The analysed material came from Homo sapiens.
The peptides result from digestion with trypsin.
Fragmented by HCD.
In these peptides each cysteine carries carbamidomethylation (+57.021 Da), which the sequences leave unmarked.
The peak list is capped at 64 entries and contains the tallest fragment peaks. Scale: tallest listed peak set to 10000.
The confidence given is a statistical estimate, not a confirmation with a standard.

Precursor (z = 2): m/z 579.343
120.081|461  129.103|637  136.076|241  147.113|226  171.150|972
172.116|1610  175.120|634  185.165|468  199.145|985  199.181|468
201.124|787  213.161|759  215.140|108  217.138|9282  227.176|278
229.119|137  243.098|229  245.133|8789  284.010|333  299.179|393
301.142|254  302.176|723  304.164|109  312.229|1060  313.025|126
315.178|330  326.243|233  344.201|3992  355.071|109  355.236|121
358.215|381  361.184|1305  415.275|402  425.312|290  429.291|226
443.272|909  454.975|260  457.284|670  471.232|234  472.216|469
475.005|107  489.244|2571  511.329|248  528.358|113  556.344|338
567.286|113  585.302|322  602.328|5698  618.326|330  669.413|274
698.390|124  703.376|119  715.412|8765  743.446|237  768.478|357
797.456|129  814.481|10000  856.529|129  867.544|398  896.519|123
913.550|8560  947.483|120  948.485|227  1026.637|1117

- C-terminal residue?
  It is arginine (R).

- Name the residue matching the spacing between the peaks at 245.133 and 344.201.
  Peak-to-peak difference 99.068; matches valine (V), residue mass 99.068.

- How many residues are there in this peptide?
  A total of 10 residues.

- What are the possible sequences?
  * MLVVLLQAN[+0.9840]R	firm

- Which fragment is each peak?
  y1 +R 175.120 | y3 +AN[+0.9840] 361.184 | y4 +Q 489.244 | y5 +L 602.328 | y6 +L 715.412 | y7 +V 814.481 | y8 +V 913.550 | y9 +L 1026.637 | b2 +ML 245.133 | b3 +V 344.201 | b4 +V 443.272 | y4-H2O 471.232 | y4-NH3 472.216 | y5-NH3 585.302 | y6-NH3 698.390 | y7-NH3 797.456 | y8-NH3 896.519 | a2 217.138 | a4 415.275 | internal VV-CO 171.150 | internal LV-CO 185.165 | internal VV 199.145 | internal LL-CO 199.181 | internal LV 213.161 | internal LL 227.176 | internal LVV 312.229 | internal VLL 326.243 | internal LLQ 355.236 | internal LVVL 425.312

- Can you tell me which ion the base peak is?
  The peak at m/z 814.481 is the ion y7, which here means the last 7 residues (VLLQANR), charge 1+.

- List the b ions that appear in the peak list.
  b2, b3 and b4.

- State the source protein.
  Annexin A5 (ANXA5, P08758), residues 152 to 161.